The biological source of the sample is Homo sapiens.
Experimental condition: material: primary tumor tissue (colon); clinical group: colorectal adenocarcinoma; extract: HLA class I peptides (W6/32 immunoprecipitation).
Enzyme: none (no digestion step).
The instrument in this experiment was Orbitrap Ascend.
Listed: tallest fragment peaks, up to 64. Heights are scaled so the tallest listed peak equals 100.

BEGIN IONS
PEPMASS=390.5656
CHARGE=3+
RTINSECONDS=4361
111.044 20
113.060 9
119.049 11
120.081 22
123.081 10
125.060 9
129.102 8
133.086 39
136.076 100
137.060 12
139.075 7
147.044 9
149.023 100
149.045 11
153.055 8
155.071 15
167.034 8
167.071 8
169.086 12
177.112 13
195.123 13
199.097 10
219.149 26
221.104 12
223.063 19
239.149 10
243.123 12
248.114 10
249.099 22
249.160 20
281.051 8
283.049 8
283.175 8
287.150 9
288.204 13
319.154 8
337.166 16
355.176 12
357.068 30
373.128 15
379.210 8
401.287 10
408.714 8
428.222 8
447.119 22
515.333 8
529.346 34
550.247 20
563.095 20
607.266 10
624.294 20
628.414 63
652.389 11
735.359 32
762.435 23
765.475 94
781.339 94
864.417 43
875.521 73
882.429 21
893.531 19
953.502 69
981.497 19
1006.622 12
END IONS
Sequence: YLQHVQIRL
Conf.: 99%
Alternatives: nothing close
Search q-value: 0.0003
Source protein: Tubulin polyglutamylase TTLL5 (TTLL5, Q6EMB2)
Protein's organism: Homo sapiens
Neutral mass: 1168.675 Da
Order not fixed by the main ion series: R8-L9
Explained peaks:
136.08: imm(Y)
249.16: a2
288.20: y2
379.21: internal LQH
401.29: y3
529.35: y4
628.41: y5
765.48: y6
893.53: y7
1006.62: y8